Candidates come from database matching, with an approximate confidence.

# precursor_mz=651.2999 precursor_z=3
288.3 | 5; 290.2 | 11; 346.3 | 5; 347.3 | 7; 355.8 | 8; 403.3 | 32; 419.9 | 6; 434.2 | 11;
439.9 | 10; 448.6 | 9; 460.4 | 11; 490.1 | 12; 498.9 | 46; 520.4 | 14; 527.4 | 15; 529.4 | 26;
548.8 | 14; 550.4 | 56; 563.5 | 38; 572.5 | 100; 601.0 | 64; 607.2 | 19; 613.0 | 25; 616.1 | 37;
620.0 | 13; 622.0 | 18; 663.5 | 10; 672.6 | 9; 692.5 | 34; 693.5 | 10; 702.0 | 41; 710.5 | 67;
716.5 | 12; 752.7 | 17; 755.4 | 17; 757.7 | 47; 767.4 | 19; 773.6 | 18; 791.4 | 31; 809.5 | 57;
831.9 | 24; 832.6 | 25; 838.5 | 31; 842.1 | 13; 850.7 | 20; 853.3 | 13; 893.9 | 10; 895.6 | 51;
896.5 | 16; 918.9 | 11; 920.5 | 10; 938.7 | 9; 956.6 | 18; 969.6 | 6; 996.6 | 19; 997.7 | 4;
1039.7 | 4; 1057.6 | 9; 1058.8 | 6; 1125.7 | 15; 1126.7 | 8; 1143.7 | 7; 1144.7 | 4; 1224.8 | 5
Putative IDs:
* FSE(+57.02)STTVFTGQC(+57.02)FIDR | 40%
* (+57.02)-FSESTTVFTGQC(+57.02)FIDR | 25%
The doubt is over which residue is modified.
Peaks accounted for (best match):
- y2, 290.2
- y5 2+ or b6 2+, 355.8
- y3, 403.3
- y6 2+, 419.9
- y7 2+, 448.6
- y8-H2O 2+, 490.1
- y8 2+, 498.9
- b9-H2O 2+, 520.4
- b9 2+, 529.4
- y4, 550.4
- y9 2+, 572.5
- b11-H2O 2+ or y10-H2O 2+, 613.0
- b11 2+ or y10 2+, 622.0
- y11-H2O 2+, 663.5
- y11 2+, 672.6
- b12 2+, 702.0
- y5 or b6, 710.5
- b7, 809.5
- b14 2+, 831.9
- y6, 838.5
- y7, 895.6
- y7 M+1, 896.5
- b8, 956.6
- y8, 996.6
- y8 M+1, 997.7
- b9-H2O, 1039.7
- b9, 1057.6
- b9 M+1, 1058.8
- y9, 1143.7
- y9 M+1, 1144.7

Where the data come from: Organism(s): Homo sapiens. Sample conditions: strain: MDA-MB-231; material: cells; extract: avidin pulldown of biotinylated proteins. Digestion was done with trypsin. The instrument in this experiment was LTQ Orbitrap Velos. The fragment scans are low resolution (about ±0.5 m/z).